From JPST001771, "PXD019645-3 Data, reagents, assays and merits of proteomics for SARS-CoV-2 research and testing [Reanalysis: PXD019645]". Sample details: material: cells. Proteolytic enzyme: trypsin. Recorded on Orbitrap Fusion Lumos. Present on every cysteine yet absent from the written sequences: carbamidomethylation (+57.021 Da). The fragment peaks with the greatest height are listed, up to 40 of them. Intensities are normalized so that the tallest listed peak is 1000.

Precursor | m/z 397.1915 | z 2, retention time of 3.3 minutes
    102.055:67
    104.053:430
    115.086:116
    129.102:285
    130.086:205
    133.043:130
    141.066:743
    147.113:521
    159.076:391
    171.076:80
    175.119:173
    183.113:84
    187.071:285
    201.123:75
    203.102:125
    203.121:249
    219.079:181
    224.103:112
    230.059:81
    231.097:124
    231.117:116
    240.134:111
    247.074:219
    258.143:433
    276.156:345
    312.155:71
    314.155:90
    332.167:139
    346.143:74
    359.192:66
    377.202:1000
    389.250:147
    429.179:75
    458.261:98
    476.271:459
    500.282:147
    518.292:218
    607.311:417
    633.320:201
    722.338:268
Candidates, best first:
  ADMVTEK [99%]
PTMs: none; Formula: C32H56N8O13S; Mass error: -0.4 ppm; Cleavages seen: 6 of 6; Measured neutral mass: 792.368 Da; Order not shown by the fragments: none
Annotation:
102.055,imm. E
104.053,imm. M
129.102,y1-H2O
130.086,y1-NH3
147.113,y1
159.076,a2
183.113,internal-VT-H2O
187.071,b2
201.123,internal-VT
203.102,internal-TE-CO
203.121,internal-MV-CO
219.079,internal-DM-CO
231.097,internal-TE
231.117,internal-MV
247.074,internal-DM
258.143,y2-H2O
276.156,y2
346.143,internal-DMV
359.192,y3-H2O
377.202,y3
458.261,y4-H2O
476.271,y4
607.311,y5
722.338,y6